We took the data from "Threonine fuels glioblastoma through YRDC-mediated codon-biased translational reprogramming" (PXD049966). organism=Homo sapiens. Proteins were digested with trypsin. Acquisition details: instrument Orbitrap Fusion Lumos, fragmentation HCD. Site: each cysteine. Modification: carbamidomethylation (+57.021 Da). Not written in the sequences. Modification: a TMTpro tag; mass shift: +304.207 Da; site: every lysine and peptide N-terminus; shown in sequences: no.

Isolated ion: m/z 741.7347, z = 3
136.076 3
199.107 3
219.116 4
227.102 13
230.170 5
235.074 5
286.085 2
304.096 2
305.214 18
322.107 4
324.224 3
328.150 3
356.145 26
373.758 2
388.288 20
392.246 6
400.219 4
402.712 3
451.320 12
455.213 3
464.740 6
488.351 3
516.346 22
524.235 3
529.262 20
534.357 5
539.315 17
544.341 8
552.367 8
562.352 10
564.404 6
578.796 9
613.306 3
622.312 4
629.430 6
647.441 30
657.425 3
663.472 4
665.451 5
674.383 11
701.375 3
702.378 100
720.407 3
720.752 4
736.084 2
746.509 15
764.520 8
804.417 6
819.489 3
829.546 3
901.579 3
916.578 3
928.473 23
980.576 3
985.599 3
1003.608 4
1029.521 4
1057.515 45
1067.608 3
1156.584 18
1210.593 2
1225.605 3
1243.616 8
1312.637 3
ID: no peptide assigned